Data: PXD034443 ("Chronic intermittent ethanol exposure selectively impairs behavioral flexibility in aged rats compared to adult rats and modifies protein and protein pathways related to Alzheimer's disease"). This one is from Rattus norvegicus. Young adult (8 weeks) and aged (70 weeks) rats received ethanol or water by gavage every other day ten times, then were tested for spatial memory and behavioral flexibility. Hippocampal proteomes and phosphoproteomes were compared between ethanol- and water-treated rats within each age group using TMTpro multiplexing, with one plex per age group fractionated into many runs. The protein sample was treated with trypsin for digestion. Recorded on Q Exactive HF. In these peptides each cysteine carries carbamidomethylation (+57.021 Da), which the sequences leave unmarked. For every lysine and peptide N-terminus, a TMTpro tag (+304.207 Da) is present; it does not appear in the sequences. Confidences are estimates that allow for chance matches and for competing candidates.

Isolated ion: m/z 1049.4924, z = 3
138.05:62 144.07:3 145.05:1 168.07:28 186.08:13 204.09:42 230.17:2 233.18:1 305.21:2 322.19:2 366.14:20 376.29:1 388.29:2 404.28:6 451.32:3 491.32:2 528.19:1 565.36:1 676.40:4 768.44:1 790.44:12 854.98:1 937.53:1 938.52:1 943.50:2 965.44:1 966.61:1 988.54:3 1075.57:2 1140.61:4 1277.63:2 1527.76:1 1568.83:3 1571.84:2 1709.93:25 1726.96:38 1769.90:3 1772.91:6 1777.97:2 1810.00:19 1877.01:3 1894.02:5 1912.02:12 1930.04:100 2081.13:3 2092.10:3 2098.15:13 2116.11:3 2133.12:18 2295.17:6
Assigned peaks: 451.32 = y1 +K, 565.36 = y2 +N, 937.53 = y6, 404.28 = b1 +V, 491.32 = b2 +S, 676.40 = b4 +GQ, 790.44 = b5 +N, 988.54 = b7 +PT, 1075.57 = b8 +S, 376.29 = a1, 138.05 = HexNAc fragment, 144.07 = HexNAc fragment, 168.07 = HexNAc-2H2O, 186.08 = HexNAc-H2O, 204.09 = HexNAc, 366.14 = HexHexNAc, 528.19 = Hex2HexNAc, 1726.96 = Y0, 1930.04 = Y1, 2133.12 = Y2, 2295.17 = Y3, 305.21 = intact tag
Best match: VSGQNPTSSN[Glycan:HexNAc3Hex5]K (90%)
PTMs: an N-glycan of composition HexNAc3Hex5 on N10; Elemental formula: C114[13C]14H214N20[15N]4O65; Calculated mass: 3145.4529 Da; Explained intensity: 75%; Protein match: Thy-1 membrane glycoprotein (Thy1, P01830); Neutral mass: 3145.455 Da